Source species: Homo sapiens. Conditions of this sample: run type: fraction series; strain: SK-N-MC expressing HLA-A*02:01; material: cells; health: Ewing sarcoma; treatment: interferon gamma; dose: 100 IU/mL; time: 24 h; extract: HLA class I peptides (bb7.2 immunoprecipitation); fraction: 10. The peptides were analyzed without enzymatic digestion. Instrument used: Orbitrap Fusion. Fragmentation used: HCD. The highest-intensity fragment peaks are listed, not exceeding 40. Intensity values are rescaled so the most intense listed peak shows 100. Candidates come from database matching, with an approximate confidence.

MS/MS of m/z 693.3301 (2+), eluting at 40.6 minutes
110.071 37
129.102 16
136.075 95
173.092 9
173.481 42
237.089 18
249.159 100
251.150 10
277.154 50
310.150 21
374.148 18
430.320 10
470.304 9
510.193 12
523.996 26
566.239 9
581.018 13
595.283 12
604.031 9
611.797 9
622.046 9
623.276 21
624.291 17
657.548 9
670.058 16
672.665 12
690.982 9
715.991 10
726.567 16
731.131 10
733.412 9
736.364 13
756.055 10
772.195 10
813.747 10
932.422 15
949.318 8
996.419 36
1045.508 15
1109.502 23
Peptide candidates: {"YLINEEHIHM(+15.99)A": "99%"}
Modified residues: oxidation on M10 | Molecular formula: C61H92N16O19S | Calculated monoisotopic mass: 1384.6445 Da | Explained intensity: 60% | Cleavages seen: 6 of 10 | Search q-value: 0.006 | From protein: Mediator of RNA polymerase II transcription subunit 13-like (MED13L, Q71F56) | Protein positions: 190-200 | Protein's organism: Homo sapiens | Neutral mass: 1384.646 Da
Fragment assignments: y2 = 237.089; y3 = 374.148; y5 = 624.291; y8 = 996.419; y9 = 1109.502; y10++ = 611.797; b2 = 277.154; y2-CH4SO = 173.092; y3-CH4SO = 310.150; y8-CH4SO = 932.422; y9-CH4SO = 1045.508; a2 = 249.159; int(HI) = 251.150; int(NEEH) = 510.193; H immonium = 110.071; Y immonium = 136.075